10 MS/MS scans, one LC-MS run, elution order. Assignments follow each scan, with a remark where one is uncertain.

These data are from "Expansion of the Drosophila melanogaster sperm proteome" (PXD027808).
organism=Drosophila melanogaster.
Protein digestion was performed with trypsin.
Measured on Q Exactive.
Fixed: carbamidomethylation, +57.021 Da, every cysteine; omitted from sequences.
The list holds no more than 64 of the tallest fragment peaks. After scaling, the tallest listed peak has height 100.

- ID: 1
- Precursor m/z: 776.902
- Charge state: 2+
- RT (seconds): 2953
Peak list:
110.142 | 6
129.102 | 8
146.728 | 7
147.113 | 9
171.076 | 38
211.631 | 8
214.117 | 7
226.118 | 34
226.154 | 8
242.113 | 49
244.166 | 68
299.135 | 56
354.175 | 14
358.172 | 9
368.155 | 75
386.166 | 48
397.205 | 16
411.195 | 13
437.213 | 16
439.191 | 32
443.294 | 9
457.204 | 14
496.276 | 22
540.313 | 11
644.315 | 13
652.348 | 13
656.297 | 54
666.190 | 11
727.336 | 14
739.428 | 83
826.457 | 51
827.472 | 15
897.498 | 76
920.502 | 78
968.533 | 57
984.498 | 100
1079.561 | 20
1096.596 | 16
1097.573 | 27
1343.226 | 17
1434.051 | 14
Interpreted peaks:
mz,ion
147.113,y1 +K
244.166,y2 +P
739.428,y7
826.457,y8 +S
897.498,y9 +A
968.533,y10 +A
1096.596,y11 +Q
171.076,b2 +[Delta:H(2)C(2)]-SG
242.113,b3 +A
299.135,b4 +G
386.166,b5 +S
457.204,b6 +A
656.297,b8 +QA
727.336,b9 +A
129.102,y1-H2O
226.154,y2-H2O
1079.561,y11-NH3
368.155,b5-H2O
439.191,b6-H2O
214.117,a3
358.172,a5
397.205,int PGLE
496.276,int PGLEV
Leading candidate: [Delta:H(2)C(2)]-SGAGSAQAASPGLEVPK [90%]

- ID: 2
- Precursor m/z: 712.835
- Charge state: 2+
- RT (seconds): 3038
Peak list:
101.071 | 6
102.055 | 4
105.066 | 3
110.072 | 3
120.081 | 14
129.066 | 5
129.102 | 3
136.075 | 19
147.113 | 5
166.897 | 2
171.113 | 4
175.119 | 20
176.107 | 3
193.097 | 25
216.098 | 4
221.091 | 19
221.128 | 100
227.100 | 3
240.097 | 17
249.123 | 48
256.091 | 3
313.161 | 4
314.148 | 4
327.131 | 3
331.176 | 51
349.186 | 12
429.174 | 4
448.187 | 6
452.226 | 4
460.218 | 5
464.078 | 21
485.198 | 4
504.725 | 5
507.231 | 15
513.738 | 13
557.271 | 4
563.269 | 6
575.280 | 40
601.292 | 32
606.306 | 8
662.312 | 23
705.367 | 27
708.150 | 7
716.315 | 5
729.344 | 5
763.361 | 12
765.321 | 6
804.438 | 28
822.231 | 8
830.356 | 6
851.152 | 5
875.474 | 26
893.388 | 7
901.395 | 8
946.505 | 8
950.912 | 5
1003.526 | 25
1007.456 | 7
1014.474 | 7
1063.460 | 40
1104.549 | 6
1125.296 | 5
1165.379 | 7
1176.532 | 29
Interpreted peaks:
mz,ion
147.113,y1 +K
349.186,y2 +W[Oxidation]
575.280,y4 +PE
1063.460,y9
249.123,b2 +TF
662.312,b6
763.361,b7 +T
129.102,y1-H2O
331.176,y2-H2O
460.218,y3-H2O
557.271,y4-H2O
221.128,a2
429.174,int PEW[Oxidation]
102.055,immonium E
120.081,immonium F
Leading candidate: TFLGNETSPEW[Oxidation]K [75%]; else other [25%]

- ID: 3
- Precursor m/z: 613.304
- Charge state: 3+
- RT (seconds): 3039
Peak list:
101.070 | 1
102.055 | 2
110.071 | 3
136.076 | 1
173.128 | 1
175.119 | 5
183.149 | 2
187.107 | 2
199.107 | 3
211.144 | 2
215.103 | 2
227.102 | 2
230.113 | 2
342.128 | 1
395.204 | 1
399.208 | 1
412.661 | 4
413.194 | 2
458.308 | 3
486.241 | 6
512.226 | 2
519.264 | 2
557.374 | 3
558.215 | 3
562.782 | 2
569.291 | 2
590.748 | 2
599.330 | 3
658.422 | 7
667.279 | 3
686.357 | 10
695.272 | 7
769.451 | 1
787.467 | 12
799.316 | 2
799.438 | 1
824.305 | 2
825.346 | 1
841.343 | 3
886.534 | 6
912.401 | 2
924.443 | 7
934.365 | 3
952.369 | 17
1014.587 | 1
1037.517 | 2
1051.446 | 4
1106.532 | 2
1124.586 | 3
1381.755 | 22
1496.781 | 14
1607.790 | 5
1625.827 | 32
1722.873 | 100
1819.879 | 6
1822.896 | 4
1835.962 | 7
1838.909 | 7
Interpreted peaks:
mz,ion
175.119,y1 +R
458.308,y4 +ALV
557.374,y5 +V
658.422,y6 +T
787.467,y7 +E
886.534,y8 +V
1014.587,y9 +Q
558.215,b4
695.272,b5 +H
412.661,b6++ +E
952.369,b7 +Q
1051.446,b8 +V
590.748,b9++ +E
769.451,y7-H2O
934.365,b7-H2O
667.279,a5
101.070,immonium Q
102.055,immonium E
110.071,immonium H
Leading candidate: [Acetyl]-ERDDHEQVETVALVR [75%]; else other [25%]

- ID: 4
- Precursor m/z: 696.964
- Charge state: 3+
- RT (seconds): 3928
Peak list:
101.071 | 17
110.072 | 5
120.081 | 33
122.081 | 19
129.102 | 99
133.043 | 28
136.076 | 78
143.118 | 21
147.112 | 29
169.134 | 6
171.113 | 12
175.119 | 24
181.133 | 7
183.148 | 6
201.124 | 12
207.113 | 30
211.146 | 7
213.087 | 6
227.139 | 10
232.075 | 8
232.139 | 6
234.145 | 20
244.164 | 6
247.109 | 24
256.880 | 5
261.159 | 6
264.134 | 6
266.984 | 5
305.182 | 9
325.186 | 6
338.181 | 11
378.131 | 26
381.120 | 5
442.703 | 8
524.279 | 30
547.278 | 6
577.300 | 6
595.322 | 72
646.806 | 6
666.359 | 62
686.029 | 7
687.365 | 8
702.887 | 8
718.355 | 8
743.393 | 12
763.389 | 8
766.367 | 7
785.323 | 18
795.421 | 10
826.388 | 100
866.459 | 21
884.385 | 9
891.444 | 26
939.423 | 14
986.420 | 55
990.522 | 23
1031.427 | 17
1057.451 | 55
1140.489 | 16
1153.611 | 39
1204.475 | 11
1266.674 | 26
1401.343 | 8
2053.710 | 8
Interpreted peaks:
mz,ion
175.119,y1 +R
338.181,y2 +Y
524.279,y4 +SV
595.322,y5 +A
666.359,y6 +A
826.388,y7 +C
986.420,y8 +C
1057.451,y9 +A
1204.475,y10 +M[Oxidation]
785.323,b6
884.385,b7 +V
1031.427,b8 +M[Oxidation]
577.300,y5-H2O
1140.489,y10-CH4SO
101.071,a1
264.134,a2
143.118,int LG-CO
171.113,int LG
232.075,int AC
247.109,int VM[Oxidation]
381.120,int GCY
133.043,immonium C(cam)
136.076,immonium Y
Leading candidate: QYLGCYVM[Oxidation]ACCAASVYR isolated at M+1 [99%]
Taxon: Drosophila melanogaster

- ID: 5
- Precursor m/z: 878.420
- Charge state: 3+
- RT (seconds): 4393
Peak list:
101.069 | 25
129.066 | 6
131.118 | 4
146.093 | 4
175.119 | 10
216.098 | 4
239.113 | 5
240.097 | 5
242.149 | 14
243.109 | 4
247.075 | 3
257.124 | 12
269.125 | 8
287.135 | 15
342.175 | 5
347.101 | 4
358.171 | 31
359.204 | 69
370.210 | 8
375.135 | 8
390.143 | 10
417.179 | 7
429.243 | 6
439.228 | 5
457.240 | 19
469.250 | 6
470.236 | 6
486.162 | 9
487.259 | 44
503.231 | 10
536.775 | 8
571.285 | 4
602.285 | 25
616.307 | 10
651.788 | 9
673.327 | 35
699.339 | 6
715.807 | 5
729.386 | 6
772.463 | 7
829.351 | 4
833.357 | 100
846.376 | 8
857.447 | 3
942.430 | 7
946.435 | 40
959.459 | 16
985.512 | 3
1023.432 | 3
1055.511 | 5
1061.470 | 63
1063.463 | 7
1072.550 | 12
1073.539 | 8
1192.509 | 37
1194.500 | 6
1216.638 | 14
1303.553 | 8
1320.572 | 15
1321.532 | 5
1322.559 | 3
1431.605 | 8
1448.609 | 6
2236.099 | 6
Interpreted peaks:
mz,ion
175.119,y1 +R
359.204,y3 +PS
487.259,y4 +Q
602.285,y5 +D
673.327,y6 +A
833.357,y7 +C
417.179,y7++
946.435,y8 +I
1061.470,y9 +D
1192.509,y10 +M
1320.572,y11 +Q
1448.609,y12 +Q
287.135,b3 +ASQ
358.171,b4 +A
457.240,b5 +V
571.285,b6 +N
699.339,b7 +Q
846.376,b8 +M[Oxidation]
959.459,b9 +L
1072.550,b10 +L
342.175,y3-NH3
469.250,y4-H2O
470.236,y4-NH3
1303.553,y11-NH3
651.788,y11-H2O++
1431.605,y12-NH3
715.807,y12-H2O++
269.125,b3-H2O
439.228,b5-H2O
829.351,b8-NH3
942.430,b9-NH3
1055.511,b10-NH3
429.243,a5
216.098,int SQ
242.149,int LQ
243.109,int NQ
247.075,int MD
257.124,int QQ
347.101,int CAD
370.210,int LQQ
375.135,int QMD
390.143,int NQM[Oxidation]
503.231,int NQM[Oxidation]L
101.069,immonium Q
Leading candidate: ASQAVNQM[Oxidation]LLLQQMDICADQPSR [99%]
Taxon: Drosophila melanogaster

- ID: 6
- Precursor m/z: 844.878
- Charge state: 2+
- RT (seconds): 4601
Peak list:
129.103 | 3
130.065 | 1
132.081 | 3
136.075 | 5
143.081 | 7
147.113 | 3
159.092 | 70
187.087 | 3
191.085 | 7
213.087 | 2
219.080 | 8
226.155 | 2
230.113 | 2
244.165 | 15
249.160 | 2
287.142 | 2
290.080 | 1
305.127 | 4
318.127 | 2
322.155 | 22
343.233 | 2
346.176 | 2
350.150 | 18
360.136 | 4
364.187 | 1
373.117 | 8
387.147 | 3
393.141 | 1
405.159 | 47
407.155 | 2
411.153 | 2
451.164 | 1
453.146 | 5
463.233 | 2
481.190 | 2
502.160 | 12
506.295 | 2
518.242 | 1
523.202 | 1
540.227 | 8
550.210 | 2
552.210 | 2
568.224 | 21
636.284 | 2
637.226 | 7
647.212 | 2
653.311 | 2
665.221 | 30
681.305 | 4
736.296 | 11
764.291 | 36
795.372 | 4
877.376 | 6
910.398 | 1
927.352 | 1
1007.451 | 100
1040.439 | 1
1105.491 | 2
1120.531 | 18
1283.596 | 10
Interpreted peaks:
mz,ion
147.113,y1 +K
244.165,y2 +P
343.233,y3 +V
506.295,y4 +Y
795.372,y6 +CE
910.398,y7 +D
1007.451,y8 +P
1120.531,y9 +I
1283.596,y10 +Y
219.080,b2 +SM
405.159,b3 +W
568.224,b4 +Y
681.305,b5 +I
129.103,y1-H2O
226.155,y2-H2O
387.147,b3-H2O
550.210,b4-H2O
191.085,a2
540.227,a4
653.311,a5
213.087,int PD
290.080,int CE
318.127,int MW
322.155,int WY-CO
350.150,int WY
373.117,int PDC
453.146,int CEY
463.233,int WYI
481.190,int MWY
502.160,int PDCE
552.210,int CEYV
665.221,int PDCEY
764.291,int PDCEYV
136.075,immonium Y
159.092,immonium W
Leading candidate: SMWYIPDCEYVPK isolated at M+1 [99%]

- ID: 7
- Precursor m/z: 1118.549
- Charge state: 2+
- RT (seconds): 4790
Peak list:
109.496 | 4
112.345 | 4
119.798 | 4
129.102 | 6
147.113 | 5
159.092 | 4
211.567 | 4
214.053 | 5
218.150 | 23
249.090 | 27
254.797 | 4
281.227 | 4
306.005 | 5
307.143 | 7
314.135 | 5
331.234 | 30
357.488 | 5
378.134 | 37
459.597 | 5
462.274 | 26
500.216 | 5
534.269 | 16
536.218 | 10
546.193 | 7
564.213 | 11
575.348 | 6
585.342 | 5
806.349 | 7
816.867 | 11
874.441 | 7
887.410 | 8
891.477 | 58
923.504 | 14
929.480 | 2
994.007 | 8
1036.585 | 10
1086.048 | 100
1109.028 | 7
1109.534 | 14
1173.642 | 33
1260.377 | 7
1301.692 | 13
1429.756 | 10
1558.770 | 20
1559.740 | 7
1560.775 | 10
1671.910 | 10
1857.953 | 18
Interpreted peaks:
mz,ion
147.113,y1 +K
218.150,y2 +A
331.234,y3 +I
462.274,y4 +M
575.348,y5 +L
923.504,y8 +NSF
1036.585,y9 +L
1173.642,y10 +H
1301.692,y11 +Q
1429.756,y12 +Q
1671.910,y14 +IE
1857.953,y15 +W
929.480,y15++
994.007,y16++ +E
249.090,b2 +TM[Oxidation]
378.134,b3 +E
564.213,b4 +W
806.349,b6 +IE
887.410,b14++
129.102,y1-H2O
314.135,b3-CH4SO
500.216,b4-CH4SO
546.193,b4-H2O
536.218,a4
1086.048,parent-CH4SO++
1109.028,parent-H2O++
1109.534,parent-NH3++
159.092,immonium W
Leading candidate: TM[Oxidation]EWIEQQHLNSFLMIAK isolated at M+1 [99%]
Taxon: Drosophila melanogaster

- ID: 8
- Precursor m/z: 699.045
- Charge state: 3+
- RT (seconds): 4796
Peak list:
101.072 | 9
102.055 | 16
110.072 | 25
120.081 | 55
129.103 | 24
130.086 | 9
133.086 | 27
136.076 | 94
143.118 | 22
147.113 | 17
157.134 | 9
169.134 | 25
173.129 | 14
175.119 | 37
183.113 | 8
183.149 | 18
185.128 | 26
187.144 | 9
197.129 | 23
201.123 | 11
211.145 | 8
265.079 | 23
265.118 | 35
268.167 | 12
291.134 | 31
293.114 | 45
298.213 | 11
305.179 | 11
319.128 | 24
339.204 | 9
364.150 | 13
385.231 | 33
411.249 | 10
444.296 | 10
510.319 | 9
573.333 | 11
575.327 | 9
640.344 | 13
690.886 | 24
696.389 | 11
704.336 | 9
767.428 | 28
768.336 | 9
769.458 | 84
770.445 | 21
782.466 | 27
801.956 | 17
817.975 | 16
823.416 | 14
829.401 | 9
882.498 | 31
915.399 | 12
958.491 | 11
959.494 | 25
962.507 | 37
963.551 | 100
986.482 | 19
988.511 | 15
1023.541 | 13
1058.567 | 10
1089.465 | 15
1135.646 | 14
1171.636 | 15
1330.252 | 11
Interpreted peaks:
mz,ion
175.119,y1 +R
444.296,y4 +GLV
573.333,y5 +E
769.458,y7 +PV
385.231,y7++
782.466,y14++
817.975,y15++ +A
882.498,y16++ +E
962.507,y17++ +C
143.118,a2
102.055,immonium E
Leading candidate: GICEAIRPLDSLPVEGLVR isolated at M+1 [90%]
Taxon: Drosophila melanogaster

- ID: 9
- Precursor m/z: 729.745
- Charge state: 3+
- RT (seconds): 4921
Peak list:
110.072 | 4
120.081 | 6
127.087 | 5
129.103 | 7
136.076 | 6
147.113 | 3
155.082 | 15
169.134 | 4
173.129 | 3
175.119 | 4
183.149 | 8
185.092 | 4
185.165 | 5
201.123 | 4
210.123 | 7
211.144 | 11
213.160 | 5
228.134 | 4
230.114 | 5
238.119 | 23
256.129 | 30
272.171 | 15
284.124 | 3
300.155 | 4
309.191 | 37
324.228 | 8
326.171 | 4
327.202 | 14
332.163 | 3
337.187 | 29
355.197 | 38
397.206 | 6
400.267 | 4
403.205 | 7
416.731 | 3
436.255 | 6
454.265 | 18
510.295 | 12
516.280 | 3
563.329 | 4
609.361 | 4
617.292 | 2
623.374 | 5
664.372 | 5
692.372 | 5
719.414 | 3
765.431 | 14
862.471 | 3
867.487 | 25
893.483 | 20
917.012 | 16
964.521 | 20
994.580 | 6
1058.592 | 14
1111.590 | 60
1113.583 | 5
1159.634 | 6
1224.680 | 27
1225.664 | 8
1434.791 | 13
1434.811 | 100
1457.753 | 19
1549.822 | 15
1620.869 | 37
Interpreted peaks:
mz,ion
175.119,y1 +R
272.171,y2 +P
400.267,y3 +K
563.329,y4 +Y
664.372,y5 +T
765.431,y6 +T
893.483,y7 +Q
964.521,y8 +A
1111.590,y9 +F
1224.680,y10 +L
1434.811,y12 +PL
1620.869,y14 +AD
867.487,y15++ +L
917.012,y16++ +V
155.082,b2 +[Delta:H(2)C(2)]-AG
256.129,b3 +T
355.197,b4 +V
454.265,b5 +V
238.119,b3-H2O
337.187,b4-H2O
436.255,b5-H2O
127.087,a2
228.134,a3
327.202,a4
173.129,int TV-CO
183.149,int PL-CO
185.165,int VL-CO
201.123,int TV
211.144,int PL
213.160,int VL
230.114,int QT
284.124,int ADP
300.155,int LAD
324.228,int PLL
326.171,int DPL
397.206,int LADP
120.081,immonium F
136.076,immonium Y
Leading candidate: [Delta:H(2)C(2)]-AGTVVLADPLLFAQTTYKPR [75%]; else other [25%]

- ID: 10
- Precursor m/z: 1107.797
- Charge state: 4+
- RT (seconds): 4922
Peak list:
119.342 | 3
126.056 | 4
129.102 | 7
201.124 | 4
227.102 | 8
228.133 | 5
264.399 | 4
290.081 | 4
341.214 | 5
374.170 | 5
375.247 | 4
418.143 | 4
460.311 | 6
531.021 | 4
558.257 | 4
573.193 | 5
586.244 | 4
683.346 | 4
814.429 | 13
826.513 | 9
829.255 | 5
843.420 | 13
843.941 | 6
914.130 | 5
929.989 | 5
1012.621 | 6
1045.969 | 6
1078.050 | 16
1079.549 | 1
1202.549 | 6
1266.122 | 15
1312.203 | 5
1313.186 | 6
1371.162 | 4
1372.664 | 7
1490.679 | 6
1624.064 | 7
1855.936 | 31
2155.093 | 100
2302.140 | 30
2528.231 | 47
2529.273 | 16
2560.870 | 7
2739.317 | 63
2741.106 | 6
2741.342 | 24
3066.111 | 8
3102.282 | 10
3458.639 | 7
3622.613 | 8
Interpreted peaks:
mz,ion
460.311,y4
814.429,y15++
1855.936,y17 +PM
2155.093,y20 +PTT
1078.050,y20++
2302.140,y21 +F
2528.231,y23 +PE
843.420,y23+++
914.130,y25+++ +PD
228.133,b2 +IN
341.214,b3 +L
826.513,b7
1012.621,b9 +SV
843.941,b14++
129.102,y1-H2O
201.124,int IS
227.102,int EP
290.081,int CE
374.170,int PEF
Leading candidate: INLKPFISVCEQQEPDPEFPTTPMPNPEEGKTSLDLSIK isolated at M+2 [65%]; else INLKPFISVCEQQ[Deamidated]EPDPEFPTTPMPNPEEGKTSLDLSIK isolated at M+1 [15%]; else INLKPFISVCEQ[Deamidated]QEPDPEFPTTPMPNPEEGKTSLDLSIK isolated at M+1 [15%]
The extra dalton could be deamidation or an isotope peak.
Taxon: Drosophila melanogaster